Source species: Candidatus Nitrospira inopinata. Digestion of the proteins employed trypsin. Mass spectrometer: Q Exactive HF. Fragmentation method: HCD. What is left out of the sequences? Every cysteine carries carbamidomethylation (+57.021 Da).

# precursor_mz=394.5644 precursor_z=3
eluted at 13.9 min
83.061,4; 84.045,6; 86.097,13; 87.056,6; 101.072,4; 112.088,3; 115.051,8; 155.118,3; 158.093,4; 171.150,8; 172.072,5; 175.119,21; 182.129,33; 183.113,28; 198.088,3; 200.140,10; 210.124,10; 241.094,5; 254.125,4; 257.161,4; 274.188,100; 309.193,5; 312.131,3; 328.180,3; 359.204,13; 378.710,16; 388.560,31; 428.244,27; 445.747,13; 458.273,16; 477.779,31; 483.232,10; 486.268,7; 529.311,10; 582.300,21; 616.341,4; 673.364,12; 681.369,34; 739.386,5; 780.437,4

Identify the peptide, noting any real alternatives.
QVVVNRPDVR
Assignment confidence: 99%

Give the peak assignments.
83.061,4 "n/a"; 84.045,6 "immonium Q-NH3"; 86.097,13 "n/a"; 87.056,6 "immonium N"; 101.072,4 "a(1)"; 112.088,3 "immonium R-NH3"; 115.051,8 "n/a"; 155.118,3 "n/a"; 158.093,4 "y(1)-NH3"; 171.150,8 "n/a"; 172.072,5 "n/a"; 175.119,21 "y(1)"; 182.129,33 "n/a"; 183.113,28 "n/a"; 198.088,3 "n/a"; 200.140,10 "a(2)"; 210.124,10 "b(2)-H2O"; 241.094,5 "n/a"; 254.125,4 "n/a"; 257.161,4 "y(2)-NH3"; 274.188,100 "y(2)"; 309.193,5 "b(3)-H2O"; 312.131,3 "n/a"; 328.180,3 "n/a"; 359.204,13 "n/a"; 378.710,16 "y(6)++"; 388.560,31 "precursor-H2O+++"; 428.244,27 "y(7)++"; 445.747,13 "b(8)-H2O++"; 458.273,16 "n/a"; 477.779,31 "y(8)++"; 483.232,10 "internal NRPD"; 486.268,7 "y(4)"; 529.311,10 "n/a"; 582.300,21 "n/a"; 616.341,4 "n/a"; 673.364,12 "n/a"; 681.369,34 "n/a"; 739.386,5 "y(6)-NH3"; 780.437,4 "n/a"

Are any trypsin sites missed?
There are none.

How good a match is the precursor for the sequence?
Since the calculated m/z is 394.5632, the error works out to +3.1 ppm.

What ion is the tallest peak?
Ion: y(2). m/z: 274.188. Corresponds to the last 2 residues (VR), charge 1+.

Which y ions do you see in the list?
y1, y2, y4, y6, y7 and y8.